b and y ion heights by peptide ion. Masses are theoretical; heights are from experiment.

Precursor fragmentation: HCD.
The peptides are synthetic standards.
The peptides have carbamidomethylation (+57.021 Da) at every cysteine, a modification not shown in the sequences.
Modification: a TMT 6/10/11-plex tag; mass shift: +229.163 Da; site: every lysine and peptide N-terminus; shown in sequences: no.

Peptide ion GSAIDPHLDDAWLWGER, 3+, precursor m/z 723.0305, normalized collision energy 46
175.119	350	y1
287.192	130	b1
304.162	20	y2
361.183	100	y3
374.224	390	b2
445.261	749	b3
454.245	10	b7^2
547.262	120	y4
558.345	260	b4
574.262	10	y9^2
625.814	10	b10^2
660.346	70	y5
673.372	999	b5
770.425	50	b6
846.426	50	y6
917.463	250	y7
1032.490	100	y8
1147.517	100	y9
1260.601	100	y10
1397.660	10	y11

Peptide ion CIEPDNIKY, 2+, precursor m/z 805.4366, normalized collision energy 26
390.201	290	b1
503.285	270	b2
539.339	230	y2
632.328	879	b3
652.423	60	y3
714.900	919	b8^2
766.466	759	y4
844.407	739	b5
881.493	30	y5
958.450	120	b6
978.546	999	y6
1071.534	190	b7
1107.588	330	y7
1220.672	290	y8

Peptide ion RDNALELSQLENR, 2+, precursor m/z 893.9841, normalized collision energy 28
175.119	350	y1
289.162	999	y2
386.271	410	b1
501.298	579	b2
615.341	100	b3
628.843	130	b9^2
686.378	60	b4
746.379	100	y6
749.907	120	b11^2
799.462	80	b5
859.463	509	y7
928.505	410	b6
988.506	70	y8
1101.590	70	y9
1172.627	100	y10
1286.670	310	y11
1401.697	140	y12
1498.806	240	b11

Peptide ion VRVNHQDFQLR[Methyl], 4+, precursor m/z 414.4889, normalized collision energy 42
189.135	969	y1
243.174	340	b2^2
279.175	200	b5^3
292.708	50	b3^2
302.219	619	y2
321.861	60	b6^3
329.239	180	b1
349.729	999	b4^2
360.203	70	b7^3
418.259	450	b5^2
430.277	450	y3
482.288	110	b6^2
485.340	50	b2
539.801	260	b7^2
577.346	250	y4
584.408	60	b3
613.336	20	b8^2
692.373	110	y5
698.451	220	b4
820.431	20	y6
835.510	30	b5